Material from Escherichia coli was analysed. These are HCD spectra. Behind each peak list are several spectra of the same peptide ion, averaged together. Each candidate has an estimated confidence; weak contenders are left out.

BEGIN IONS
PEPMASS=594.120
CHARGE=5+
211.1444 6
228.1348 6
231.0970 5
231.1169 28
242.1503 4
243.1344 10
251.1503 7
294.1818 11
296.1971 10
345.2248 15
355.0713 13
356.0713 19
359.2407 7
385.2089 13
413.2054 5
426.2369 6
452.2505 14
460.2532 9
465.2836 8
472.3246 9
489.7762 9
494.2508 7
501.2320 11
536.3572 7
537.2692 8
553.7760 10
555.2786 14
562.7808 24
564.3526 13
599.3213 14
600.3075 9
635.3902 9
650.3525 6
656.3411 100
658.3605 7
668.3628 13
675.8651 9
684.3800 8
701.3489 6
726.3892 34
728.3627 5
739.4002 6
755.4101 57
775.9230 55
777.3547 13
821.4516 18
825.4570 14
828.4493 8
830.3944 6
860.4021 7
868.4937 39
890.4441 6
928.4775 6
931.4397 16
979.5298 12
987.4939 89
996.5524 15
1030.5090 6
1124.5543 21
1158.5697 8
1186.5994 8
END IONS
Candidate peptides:
1. AALESTLAAITESLKEGDAVQLVGFGTFK, 0.90
Modifications: none | Formula: C133H216N32O44 | Species: Escherichia coli
Peak annotations: 294.1818 y2, 385.2089 b4, 426.2369 y8-NH3++, 452.2505 y4, 489.7762 y9-H2O++, 555.2786 b6-H2O, 599.3213 y5, 656.3411 y6, 668.3628 b7-H2O, 739.4002 b8-H2O, 755.4101 y7, 828.4493 b9, 868.4937 y8, 979.5298 y9-NH3, 996.5524 y9